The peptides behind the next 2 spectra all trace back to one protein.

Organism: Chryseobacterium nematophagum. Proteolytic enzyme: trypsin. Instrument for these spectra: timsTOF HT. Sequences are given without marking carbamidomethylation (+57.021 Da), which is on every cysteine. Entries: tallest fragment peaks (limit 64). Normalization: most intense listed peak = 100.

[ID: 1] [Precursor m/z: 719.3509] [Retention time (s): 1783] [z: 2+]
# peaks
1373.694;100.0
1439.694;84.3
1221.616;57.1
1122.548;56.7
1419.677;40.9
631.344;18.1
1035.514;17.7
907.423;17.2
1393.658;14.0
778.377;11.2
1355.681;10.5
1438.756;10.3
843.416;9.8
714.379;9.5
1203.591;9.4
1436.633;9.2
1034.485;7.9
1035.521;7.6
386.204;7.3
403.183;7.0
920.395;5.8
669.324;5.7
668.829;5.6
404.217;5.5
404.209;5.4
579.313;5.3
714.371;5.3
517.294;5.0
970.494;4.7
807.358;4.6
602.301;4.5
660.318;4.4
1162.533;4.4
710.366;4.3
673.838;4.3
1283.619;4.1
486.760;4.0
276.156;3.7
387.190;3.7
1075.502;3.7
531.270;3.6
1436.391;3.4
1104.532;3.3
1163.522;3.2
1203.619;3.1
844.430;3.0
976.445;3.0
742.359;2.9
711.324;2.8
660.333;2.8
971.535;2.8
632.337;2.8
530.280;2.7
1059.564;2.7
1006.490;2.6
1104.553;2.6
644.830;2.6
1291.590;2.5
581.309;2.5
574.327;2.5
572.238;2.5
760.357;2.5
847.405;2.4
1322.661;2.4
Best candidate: TDVSKEM[Oxidation]GGIQEK (0.99)
Assignments: y2 at 276.16, y3-H2O at 386.20, y3-NH3 at 387.19, b4 at 403.18, y3 at 404.22, y4 at 517.29, b5 at 531.27, y5 at 574.33, y11-H2O++ at 602.30, y6 at 631.34, b6 at 660.32, y12++ at 668.83, y7-CH4SO at 714.38, y7-H2O at 760.36, y7 at 778.38, b7 at 807.36, y8 at 907.42, a10 at 1006.49, b10 at 1034.49, y9 at 1035.51, y10-H2O at 1104.53, y10 at 1122.55, b11 at 1162.53, y11-H2O at 1203.59, y11 at 1221.62, b12 at 1291.59

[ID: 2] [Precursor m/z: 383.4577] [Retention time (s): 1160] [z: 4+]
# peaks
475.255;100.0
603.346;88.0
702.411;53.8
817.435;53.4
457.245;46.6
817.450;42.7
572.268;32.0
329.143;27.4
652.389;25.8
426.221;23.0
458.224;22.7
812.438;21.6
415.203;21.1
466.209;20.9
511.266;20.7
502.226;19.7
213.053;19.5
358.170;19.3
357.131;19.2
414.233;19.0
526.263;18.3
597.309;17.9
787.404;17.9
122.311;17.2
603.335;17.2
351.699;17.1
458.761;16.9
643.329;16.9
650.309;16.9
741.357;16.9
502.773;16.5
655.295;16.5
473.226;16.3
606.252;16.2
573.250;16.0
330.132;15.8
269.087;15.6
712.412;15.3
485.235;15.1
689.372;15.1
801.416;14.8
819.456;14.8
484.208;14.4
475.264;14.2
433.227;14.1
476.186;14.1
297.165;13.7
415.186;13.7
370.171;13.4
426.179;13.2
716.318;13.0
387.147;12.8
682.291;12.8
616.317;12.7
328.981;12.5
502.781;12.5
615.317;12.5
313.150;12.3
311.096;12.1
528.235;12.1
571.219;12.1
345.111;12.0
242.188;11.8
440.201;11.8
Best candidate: LKGN[Deamidated]GGSVDVKDNVK (0.95)
Assignments: b2 at 242.19, int KDN at 358.17, b4 at 414.23, b9++ at 415.20, y4-H2O at 457.25, y4-NH3 at 458.22, y8++ at 458.76, y4 at 475.26, b7-H2O at 597.31, y5 at 603.35, b7 at 615.32, b13++ at 643.33, y6 at 702.41, y7 at 817.44

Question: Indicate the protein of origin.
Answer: PorT family protein (D1632_11095, A0A3M7LBI4).

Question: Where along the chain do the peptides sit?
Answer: LKGNGGSVDVKDNVK (128-142), TDVSKEMGGIQEK (171-183).

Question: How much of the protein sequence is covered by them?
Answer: 14% of the protein: 28 of 198 residues.